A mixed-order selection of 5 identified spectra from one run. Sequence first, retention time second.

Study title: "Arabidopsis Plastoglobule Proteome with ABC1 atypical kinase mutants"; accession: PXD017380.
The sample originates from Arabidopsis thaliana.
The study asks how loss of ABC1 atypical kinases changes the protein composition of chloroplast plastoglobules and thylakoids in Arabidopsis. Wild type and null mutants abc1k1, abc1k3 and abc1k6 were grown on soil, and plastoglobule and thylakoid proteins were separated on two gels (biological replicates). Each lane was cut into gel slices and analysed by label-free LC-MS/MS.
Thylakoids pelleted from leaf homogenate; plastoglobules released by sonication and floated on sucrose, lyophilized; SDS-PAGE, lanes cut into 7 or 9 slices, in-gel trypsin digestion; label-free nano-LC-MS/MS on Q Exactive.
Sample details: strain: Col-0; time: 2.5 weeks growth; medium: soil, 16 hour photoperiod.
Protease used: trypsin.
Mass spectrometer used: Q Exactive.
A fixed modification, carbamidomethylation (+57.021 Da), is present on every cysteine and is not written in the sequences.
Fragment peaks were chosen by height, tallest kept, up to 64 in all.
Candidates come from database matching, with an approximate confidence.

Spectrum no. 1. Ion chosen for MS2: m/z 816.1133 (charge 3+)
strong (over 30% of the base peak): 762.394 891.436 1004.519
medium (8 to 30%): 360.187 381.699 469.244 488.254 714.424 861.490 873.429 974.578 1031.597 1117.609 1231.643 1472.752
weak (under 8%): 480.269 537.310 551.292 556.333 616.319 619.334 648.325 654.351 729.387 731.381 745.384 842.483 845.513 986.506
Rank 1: M[+15.9949]VLQILFLGPSNLLEPNASFAR
Assignment confidence: 99%
Peak labels: [(381.699, "y7^2+"), (488.254, "b4"), (551.292, "y5"), (616.319, "y11^2+"), (654.351, "internal PSNLLE"), (714.424, "b6"), (762.394, "y7"), (861.490, "b7"), (873.429, "y8-H2O"), (891.436, "y8"), (974.578, "b8"), (986.506, "y9-H2O"), (1004.519, "y9"), (1031.597, "b9"), (1117.609, "y10"), (1231.643, "y11"), (1472.752, "y14")]
Eluted at 47.6 min

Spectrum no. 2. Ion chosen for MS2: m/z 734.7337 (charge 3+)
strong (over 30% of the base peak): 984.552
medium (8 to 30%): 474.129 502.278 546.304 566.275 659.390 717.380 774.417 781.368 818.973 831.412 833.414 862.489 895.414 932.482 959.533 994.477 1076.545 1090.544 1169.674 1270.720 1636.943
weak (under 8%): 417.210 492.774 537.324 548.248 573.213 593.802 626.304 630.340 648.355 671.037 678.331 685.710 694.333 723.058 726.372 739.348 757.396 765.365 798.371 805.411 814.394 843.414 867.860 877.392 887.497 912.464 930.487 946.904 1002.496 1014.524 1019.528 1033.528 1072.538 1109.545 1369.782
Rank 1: FHGHSPAVVTGKPIDLGGSLGR
Assignment confidence: 99%
Peak labels: [(417.210, "b8^2+"), (492.774, "y10^2+"), (546.304, "y6"), (659.390, "y7"), (685.710, "y21^3+"), (757.396, "y8-NH3"), (774.417, "y8"), (805.411, "a8"), (818.973, "y17^2+"), (833.414, "b8"), (862.489, "y18^2+"), (887.497, "y9"), (932.482, "b9"), (959.533, "y20^2+"), (984.552, "y10"), (1014.524, "b21^2+"), (1019.528, "y21-NH3^2+"), (1033.528, "b10"), (1072.538, "b11-H2O"), (1090.544, "b11"), (1169.674, "y12"), (1270.720, "y13"), (1369.782, "y14"), (1636.943, "y17")]
Eluted at 28.8 min

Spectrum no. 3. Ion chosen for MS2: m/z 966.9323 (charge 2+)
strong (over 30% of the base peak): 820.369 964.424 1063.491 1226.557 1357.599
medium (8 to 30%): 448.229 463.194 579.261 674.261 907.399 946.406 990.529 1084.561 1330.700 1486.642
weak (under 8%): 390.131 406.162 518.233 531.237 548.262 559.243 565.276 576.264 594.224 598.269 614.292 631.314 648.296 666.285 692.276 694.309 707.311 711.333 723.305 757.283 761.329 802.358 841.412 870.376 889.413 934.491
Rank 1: IGFEEMYVGSPGSMWDK
Assignment confidence: 99%
Peak labels: [(406.162, "internal FEE"), (576.264, "b5"), (579.261, "y4"), (674.261, "internal PGSMWD"), (707.311, "b6"), (802.358, "y7-H2O"), (820.369, "y7"), (870.376, "b7"), (907.399, "y8"), (946.406, "y9-H2O"), (964.424, "y9"), (1063.491, "y10"), (1226.557, "y11"), (1357.599, "y12"), (1486.642, "y13")]
Eluted at 41.4 min

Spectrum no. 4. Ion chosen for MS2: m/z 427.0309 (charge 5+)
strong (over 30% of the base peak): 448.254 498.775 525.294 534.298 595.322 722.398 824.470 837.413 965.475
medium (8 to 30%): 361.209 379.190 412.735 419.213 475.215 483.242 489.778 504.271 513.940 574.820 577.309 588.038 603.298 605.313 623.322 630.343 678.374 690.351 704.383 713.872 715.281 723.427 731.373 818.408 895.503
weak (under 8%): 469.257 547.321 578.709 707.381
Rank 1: FSKPYVDQVATATKPHVDK
Assignment confidence: 99%
Peak labels: [(361.209, "y3"), (412.735, "y7^2+"), (419.213, "b7^2+"), (448.254, "y8^2+"), (483.242, "b8^2+"), (489.778, "y9-H2O^2+"), (498.775, "y9^2+"), (525.294, "y10-H2O^2+"), (534.298, "y10^2+"), (574.820, "y11-H2O^2+"), (577.309, "y5-H2O"), (595.322, "y5"), (605.313, "b5-H2O"), (623.322, "b5"), (704.383, "b6-H2O"), (722.398, "b6"), (723.427, "y6"), (824.470, "y7"), (837.413, "b7"), (895.503, "y8"), (965.475, "b8")]
Eluted at 26.0 min

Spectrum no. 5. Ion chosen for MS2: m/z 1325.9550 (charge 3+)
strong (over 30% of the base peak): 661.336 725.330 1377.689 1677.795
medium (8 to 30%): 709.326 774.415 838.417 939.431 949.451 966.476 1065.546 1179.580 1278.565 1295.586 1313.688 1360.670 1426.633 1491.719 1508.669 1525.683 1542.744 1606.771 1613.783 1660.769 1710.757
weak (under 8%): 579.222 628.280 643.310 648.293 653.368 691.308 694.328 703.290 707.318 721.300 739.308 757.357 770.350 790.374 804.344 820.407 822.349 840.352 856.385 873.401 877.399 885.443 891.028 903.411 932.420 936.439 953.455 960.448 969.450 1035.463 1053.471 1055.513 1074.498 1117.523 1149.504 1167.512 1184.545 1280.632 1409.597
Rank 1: MGGTTQYTVNNQMVNATLM[+15.9949]NIADNPTNVQLPGM[+15.9949]YNK
Assignment confidence: 98%
Peak labels: [(579.222, "internal PGM[+15.9949]YN"), (628.280, "y5"), (653.368, "internal PTNVQL"), (661.336, "y6-CH4SO"), (721.300, "b7-H2O"), (725.330, "y6"), (739.308, "b7"), (774.415, "y7-CH4SO"), (822.349, "b8-H2O"), (838.417, "y7"), (840.352, "b8"), (939.431, "b9"), (949.451, "y8-NH3"), (966.476, "y8"), (1035.463, "b10-H2O"), (1053.471, "b10"), (1065.546, "y9"), (1074.498, "y19-NH3^2+"), (1149.504, "b11-H2O"), (1167.512, "b11"), (1179.580, "y10"), (1278.565, "b12-NH3"), (1280.632, "y11"), (1295.586, "b12"), (1313.688, "y12-CH4SO"), (1360.670, "y12-NH3"), (1377.689, "y12"), (1409.597, "b13-NH3"), (1426.633, "b13"), (1491.719, "y13"), (1508.669, "b14-NH3"), (1525.683, "b14"), (1606.771, "y14"), (1660.769, "y15-NH3"), (1677.795, "y15"), (1710.757, "b16")]
Eluted at 42.2 min